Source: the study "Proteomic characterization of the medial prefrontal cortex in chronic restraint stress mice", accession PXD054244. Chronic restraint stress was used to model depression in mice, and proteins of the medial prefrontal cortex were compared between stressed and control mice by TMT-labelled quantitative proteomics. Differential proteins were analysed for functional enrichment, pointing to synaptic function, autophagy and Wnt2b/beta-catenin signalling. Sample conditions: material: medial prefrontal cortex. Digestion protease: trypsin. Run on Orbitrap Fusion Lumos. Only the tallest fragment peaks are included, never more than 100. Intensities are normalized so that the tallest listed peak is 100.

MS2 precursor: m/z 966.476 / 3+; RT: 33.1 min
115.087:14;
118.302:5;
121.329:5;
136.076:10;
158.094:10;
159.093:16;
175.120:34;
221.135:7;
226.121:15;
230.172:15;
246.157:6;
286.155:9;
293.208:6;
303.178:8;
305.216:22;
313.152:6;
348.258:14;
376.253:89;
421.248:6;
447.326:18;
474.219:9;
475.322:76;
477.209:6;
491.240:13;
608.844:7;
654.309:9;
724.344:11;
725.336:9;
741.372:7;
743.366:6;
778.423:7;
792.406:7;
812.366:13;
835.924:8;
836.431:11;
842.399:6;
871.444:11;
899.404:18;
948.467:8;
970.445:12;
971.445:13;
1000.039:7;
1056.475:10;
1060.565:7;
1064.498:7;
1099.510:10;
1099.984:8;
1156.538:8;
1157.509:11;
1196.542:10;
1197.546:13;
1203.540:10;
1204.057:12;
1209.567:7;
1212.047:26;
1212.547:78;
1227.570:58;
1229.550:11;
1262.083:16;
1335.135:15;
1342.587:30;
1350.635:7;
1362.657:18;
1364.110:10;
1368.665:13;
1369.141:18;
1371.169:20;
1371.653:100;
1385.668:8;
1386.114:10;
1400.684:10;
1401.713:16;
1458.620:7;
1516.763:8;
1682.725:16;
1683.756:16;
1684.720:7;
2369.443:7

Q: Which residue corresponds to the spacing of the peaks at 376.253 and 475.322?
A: Observed difference: 99.069. Matching residue: valine (V). Residue mass: 99.068.

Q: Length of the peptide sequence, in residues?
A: The peptide has 26 residues.

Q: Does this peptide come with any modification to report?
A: Yes, modified as follows: a TMTpro tag on the N-terminus.

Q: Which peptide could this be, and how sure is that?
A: [TMTpro]-AVPQSGGTGRPQDDAWASSAYGMGAR - 99%

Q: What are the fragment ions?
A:
136.08 imm(Y)
158.09 y1-NH3
159.09 imm(W)
175.12 y1
226.12 internal PQ
246.16 y2
286.16 y3-NH3
303.18 y3
305.22 tag ion
313.15 internal PQS
348.26 a1
376.25 b1
447.33 a2
474.22 y5-NH3
475.32 b2
477.21 y10-NH3²⁺
491.24 y5
654.31 y6
725.34 y7
778.42 b13²⁺
812.37 y8
835.92 b14²⁺
836.43 b14²⁺+i
871.44 b15²⁺
899.40 y9
970.45 y10
971.45 y10+i
1156.54 y11
1203.54 y24-NH3²⁺
1209.57 y12-H2O
1212.05 y24²⁺
1227.57 y12
1342.59 y13
1682.73 y16

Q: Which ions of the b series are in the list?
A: b1, b2, b13, b14 and b15.

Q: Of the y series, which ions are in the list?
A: y1, y2, y3, y5, y6, y7, y8, y9, y10, y11, y12, y13, y16 and y24.

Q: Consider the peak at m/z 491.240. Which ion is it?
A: m/z 491.240 is due to y5, that is, the last 5 residues (GMGAR), charge 1+.